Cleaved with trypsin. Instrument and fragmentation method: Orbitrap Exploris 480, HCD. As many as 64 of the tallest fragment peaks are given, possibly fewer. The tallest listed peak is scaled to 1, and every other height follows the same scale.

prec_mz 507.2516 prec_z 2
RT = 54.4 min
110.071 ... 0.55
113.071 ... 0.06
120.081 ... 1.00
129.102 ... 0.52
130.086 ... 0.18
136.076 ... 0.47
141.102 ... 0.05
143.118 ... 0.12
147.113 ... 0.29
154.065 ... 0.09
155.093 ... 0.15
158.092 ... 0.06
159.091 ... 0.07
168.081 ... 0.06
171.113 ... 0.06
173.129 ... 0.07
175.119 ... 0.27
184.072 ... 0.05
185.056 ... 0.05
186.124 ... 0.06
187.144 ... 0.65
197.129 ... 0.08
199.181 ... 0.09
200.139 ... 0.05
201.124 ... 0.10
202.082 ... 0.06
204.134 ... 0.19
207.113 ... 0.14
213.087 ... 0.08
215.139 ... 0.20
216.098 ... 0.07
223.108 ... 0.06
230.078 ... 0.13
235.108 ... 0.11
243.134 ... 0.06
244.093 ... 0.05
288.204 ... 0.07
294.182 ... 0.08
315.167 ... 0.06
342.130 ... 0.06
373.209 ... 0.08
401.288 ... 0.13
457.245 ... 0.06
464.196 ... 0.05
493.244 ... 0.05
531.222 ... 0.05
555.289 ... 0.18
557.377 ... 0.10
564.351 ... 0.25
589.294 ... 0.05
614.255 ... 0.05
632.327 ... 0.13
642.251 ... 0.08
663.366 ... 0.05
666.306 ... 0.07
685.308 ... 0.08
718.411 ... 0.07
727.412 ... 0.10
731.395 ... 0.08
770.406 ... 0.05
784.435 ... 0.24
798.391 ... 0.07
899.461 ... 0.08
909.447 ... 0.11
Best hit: NEALEYFK (confidence 0.99)
Theoretical neutral mass: 1012.4866 Da; Error: +2.1 ppm; Matched intensity: 31%; Backbone bonds with an ion: 4 of 7; Precursor neutral mass: 1012.489 Da
Matched peaks: 147.113 is y1 +K | 294.182 is y2 +F | 457.245 is y3 +Y | 770.406 is y6 +ALE | 244.093 is b2 +NE | 129.102 is y1-H2O | 130.086 is y1-NH3 | 216.098 is a2 | 120.081 is immonium F | 136.076 is immonium Y